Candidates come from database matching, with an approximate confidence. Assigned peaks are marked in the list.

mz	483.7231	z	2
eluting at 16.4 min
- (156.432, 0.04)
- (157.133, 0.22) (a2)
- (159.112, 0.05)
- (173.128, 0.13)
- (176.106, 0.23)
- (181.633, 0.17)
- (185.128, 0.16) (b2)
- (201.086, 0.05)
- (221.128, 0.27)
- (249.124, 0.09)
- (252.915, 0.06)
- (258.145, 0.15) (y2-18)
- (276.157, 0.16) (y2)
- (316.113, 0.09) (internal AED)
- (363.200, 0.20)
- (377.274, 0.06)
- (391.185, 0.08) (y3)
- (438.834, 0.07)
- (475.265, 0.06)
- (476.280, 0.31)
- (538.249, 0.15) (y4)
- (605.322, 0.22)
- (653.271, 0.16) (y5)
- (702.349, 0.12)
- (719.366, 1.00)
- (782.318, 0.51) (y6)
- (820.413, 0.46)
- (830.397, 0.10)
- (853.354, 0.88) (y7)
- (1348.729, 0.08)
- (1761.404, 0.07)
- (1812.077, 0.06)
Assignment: IAEDFDEK
P(correct): 0.99
Precursor error: -2.6 ppm | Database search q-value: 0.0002 | Protein: Endoplasmic reticulum chaperone BiP (KAR2, P16474) | Position in protein: 631-638 | Taxon: Saccharomyces cerevisiae | Observed mass: 965.432 Da | Peptide ends: one end was not made by the enzyme

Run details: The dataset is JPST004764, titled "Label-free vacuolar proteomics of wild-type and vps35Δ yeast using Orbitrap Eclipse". The sample analysed here came from Saccharomyces cerevisiae. Sample details: strain: BY4741; material: isolated vacuoles; genotype: wild type; time: stationary phase. The proteins underwent trypsin digestion. Which instrument and fragmentation? Orbitrap Eclipse and HCD.